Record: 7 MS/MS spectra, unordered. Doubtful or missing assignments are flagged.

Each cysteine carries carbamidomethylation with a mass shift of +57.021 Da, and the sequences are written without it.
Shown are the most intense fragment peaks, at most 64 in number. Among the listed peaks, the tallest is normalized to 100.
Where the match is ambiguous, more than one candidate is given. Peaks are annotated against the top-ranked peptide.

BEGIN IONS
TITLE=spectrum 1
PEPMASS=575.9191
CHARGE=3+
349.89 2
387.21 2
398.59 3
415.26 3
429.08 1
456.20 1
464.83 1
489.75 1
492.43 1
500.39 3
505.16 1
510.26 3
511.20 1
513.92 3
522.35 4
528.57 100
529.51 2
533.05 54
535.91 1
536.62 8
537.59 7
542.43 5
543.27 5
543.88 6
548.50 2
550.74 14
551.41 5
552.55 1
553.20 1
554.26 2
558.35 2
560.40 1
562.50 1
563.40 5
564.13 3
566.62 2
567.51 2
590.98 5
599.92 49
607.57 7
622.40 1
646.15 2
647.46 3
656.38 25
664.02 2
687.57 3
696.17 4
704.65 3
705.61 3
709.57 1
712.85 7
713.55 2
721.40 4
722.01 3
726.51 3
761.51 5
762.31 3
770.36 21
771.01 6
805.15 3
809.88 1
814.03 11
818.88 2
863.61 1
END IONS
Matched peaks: b5 (528.57); y11++ (599.92); y12++ (656.38); y14++ (770.36); y11-H3PO4++ (550.74); y15++ (814.03); y13++ (712.85); y10-H3PO4++ (522.35); y14-H3PO4++ (721.40); b4 (415.26); b5 iso1 (529.51)
Assignment: VSDLLGDDDS[+79.9663]PSRGGR
Chance of being right: 0.75
Competing matches: VSDLLGDDDSPS[+79.9663]RGGR - 0.20
Observed mass: 1724.735 Da

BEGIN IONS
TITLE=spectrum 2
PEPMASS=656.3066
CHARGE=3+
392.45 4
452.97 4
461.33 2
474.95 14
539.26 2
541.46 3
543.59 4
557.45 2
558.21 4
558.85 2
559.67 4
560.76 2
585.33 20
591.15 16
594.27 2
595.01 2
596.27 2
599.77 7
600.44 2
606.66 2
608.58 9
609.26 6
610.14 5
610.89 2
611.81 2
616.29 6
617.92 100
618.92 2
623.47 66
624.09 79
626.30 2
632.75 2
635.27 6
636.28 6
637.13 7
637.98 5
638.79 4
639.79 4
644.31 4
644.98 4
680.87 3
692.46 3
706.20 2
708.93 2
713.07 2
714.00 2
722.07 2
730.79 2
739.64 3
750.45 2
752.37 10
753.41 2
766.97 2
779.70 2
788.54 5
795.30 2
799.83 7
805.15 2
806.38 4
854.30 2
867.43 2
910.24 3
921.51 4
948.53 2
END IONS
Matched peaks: precursor-H3PO4+++ (624.09); y9++ (474.95); y7 (752.37); b11++ (608.58); y6-H2O (635.27); b9-H3PO4 (921.51); b14-H3PO4++ (739.64); b5 (541.46); y9 (948.53); y7 iso1 (753.41)
Assignment: RLSALS[+79.9663]GSS[+79.9663]PVVNFGTSK
Chance of being right: 0.60
Competing matches: RLSALSGS[+79.9663]S[+79.9663]PVVNFGTSK - 0.20; RLS[+79.9663]ALSGSS[+79.9663]PVVNFGTSK - 0.05; RLSALS[+79.9663]GS[+79.9663]SPVVNFGTSK - 0.05
Observed mass: 1965.898 Da

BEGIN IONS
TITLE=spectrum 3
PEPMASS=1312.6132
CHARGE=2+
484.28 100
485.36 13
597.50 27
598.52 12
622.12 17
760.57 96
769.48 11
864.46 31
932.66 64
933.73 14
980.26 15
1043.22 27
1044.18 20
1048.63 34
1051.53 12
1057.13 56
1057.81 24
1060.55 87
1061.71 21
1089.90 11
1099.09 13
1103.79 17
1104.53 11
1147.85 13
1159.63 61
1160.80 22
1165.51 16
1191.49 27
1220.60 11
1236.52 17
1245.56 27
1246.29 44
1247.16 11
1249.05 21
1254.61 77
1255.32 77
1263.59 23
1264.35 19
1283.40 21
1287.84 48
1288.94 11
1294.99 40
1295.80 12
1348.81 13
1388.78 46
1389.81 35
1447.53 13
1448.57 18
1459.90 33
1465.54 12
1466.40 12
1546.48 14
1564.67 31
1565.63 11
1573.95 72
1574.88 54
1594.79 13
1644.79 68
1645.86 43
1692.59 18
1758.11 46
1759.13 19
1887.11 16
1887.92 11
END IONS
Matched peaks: y4 (484.28); y6 (760.57); y9 (1060.55); y14 (1573.95); y15 (1644.79); y8 (932.66); y10 (1159.63); y19++ (1057.13); y14 iso1 (1574.88); y11 (1287.84); y16 (1758.11); y12 (1388.78); y15 iso1 (1645.86); y12 iso1 (1389.81); y13 (1459.90); b15 (1564.67); y21++ (1191.49); y5 (597.50); precursor-H3PO4++ (1263.59); y10 iso1 (1160.80); y9 iso1 (1061.71); y16 iso1 (1759.13); b16 (1692.59); b14-NH3 (1448.57); b12 (1236.52); b11 (1165.51); y17 (1887.11); b9 (980.26); y8 iso1 (933.73); y20++ (1147.85); b16-H3PO4 (1594.79); y4 iso1 (485.36); b14-H2O (1447.53); b14 (1465.54); b10 (1051.53); b14 iso1 (1466.40); y5 iso1 (598.52); b8-H3PO4 (769.48); y17 iso1 (1887.92); b15 iso1 (1565.63); y11 iso1 (1288.94)
Assignment: AGDST[+79.9663]PEELANATQVQGDYLPIVR
Chance of being right: 0.70
Competing matches: AGDS[+79.9663]TPEELANATQVQGDYLPIVR - 0.25
Observed mass: 2623.212 Da

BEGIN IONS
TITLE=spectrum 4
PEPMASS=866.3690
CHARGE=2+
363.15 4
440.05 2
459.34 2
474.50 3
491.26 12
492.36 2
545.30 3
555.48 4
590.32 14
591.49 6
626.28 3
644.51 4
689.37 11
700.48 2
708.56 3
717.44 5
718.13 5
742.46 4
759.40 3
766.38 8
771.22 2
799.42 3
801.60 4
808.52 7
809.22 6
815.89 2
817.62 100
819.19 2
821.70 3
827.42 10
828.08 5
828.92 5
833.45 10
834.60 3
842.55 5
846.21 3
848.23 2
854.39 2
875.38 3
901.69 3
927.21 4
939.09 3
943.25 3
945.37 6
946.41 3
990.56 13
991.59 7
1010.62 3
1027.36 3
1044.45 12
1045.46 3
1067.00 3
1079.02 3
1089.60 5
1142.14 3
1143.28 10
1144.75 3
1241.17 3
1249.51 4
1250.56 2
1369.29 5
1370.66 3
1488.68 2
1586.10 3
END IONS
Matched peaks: precursor-H3PO4++ (817.62); y5 (590.32); y8 (990.56); b9-H3PO4 (1044.45); y4 (491.26); y6 (689.37); y12++ (766.38); y8 iso1 (991.59); b8-H3PO4 (945.37); y5 iso1 (591.49); y12-H3PO4++ (717.44); y9 (1089.60); y10 (1249.51); y3 (363.15); y7 (875.38); b9-H3PO4 iso1 (1045.46); b7-H3PO4 (759.40); b8-H3PO4 iso1 (946.41); y4 iso1 (492.36); y10 iso1 (1250.56)
Assignment: SIS[+79.9663]DCVDWVVQSEK
Chance of being right: 0.90
Competing matches: S[+79.9663]ISDCVDWVVQSEK - 0.05
Observed mass: 1730.723 Da
Order not fixed by the main ion series: S1-I2, S3-D4, S12-K14

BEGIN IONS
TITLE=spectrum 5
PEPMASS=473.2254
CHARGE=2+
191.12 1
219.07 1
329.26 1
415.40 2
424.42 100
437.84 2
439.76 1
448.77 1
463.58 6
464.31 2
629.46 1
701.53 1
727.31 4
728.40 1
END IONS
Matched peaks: precursor-H3PO4++ (424.42); y6 (727.31); precursor-H2O++ (464.31); y3-H3PO4 (329.26); y6-H3PO4 (629.46); y6 iso1 (728.40)
Assignment: AFGDKS[+79.9663]LK
Chance of being right: 0.99
Observed mass: 944.436 Da
Order not fixed by the main ion series: A1-F2, G3-K8

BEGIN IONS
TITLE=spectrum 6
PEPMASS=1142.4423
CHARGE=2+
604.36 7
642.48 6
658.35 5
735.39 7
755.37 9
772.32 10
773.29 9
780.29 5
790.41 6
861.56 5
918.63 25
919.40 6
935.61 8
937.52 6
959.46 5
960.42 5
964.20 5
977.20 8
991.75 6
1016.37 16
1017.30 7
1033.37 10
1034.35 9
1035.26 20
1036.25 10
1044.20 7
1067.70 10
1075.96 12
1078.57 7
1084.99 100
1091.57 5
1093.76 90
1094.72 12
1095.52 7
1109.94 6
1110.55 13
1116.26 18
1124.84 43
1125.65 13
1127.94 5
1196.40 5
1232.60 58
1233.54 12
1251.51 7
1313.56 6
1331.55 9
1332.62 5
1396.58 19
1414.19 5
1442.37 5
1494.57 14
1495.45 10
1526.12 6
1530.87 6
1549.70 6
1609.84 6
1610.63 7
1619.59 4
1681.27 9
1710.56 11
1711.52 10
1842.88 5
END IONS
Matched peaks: precursor-H3PO4++ (1093.76); y12 (1232.60); y10-H3PO4 (918.63); b10-NH3 (1035.26); y14-H3PO4 (1396.58); y10 (1016.37); y14 (1494.57); y16 (1710.56); y14 iso1 (1495.45); y16 iso1 (1711.52); y11-H3PO4 (1033.37); b10-NH3 iso1 (1036.25); b8-H2O (772.32); y13 (1331.55); y21++ (1078.57); b12-NH3 (1251.51); y10 iso1 (1017.30); y13-H2O (1313.56); b8 (790.41); y13 iso1 (1332.62); y9 (959.46); y9-H3PO4 (861.56); b7-NH3 (658.35)
Assignment: QGTASETDYVTDGGSDSDSS[+79.9663]PK
Chance of being right: 0.45
Competing matches: QGTASETDYVTDGGS[+79.9663]DSDSSPK - 0.25; QGTASETDYVTDGGSDS[+79.9663]DSSPK - 0.10; QGTASETDYVTDGGSDSDS[+79.9663]SPK - 0.10
Observed mass: 2282.870 Da

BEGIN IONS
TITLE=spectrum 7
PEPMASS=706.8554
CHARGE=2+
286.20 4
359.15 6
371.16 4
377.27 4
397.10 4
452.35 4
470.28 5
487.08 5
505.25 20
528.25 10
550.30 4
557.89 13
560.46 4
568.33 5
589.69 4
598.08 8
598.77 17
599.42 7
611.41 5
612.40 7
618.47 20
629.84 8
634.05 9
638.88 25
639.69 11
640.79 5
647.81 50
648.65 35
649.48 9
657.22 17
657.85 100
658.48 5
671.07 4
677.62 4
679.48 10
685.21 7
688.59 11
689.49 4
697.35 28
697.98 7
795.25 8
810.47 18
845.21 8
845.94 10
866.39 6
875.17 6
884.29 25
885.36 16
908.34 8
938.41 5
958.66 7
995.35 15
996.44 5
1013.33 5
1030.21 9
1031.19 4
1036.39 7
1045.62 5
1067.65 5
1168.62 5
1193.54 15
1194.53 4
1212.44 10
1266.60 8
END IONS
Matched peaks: precursor-H3PO4++ (657.85); b7-H3PO4 (697.35); y5 (618.47); y4 (505.25); b8-H3PO4 (810.47); y10-H3PO4++ (557.89); y10 (1212.44); b7 (795.25); y10-H2O++ or b6-H3PO4 (598.08); b11 (1266.60); b8 (908.34); y8 (958.66); precursor-H2O++ (697.98); b9 (1036.39); b11-H3PO4 (1168.62); b10-H3PO4 (1067.65); b9-H3PO4 (938.41); y9 (1045.62); b5-H3PO4 (470.28); b5 (568.33); b5-H2O (550.30); y3 (377.27)
Assignment: SLS[+79.9663]SLQVLQETK
Chance of being right: 0.80
Competing matches: SLSS[+79.9663]LQVLQETK - 0.10; S[+79.9663]LSSLQVLQETK - 0.10
Observed mass: 1411.696 Da

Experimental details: This one is from Arabidopsis thaliana. The enzyme used for digestion was trypsin. Acquisition instrument: LTQ Orbitrap. Low-resolution MS/MS; allow 0.5 m/z on fragment masses.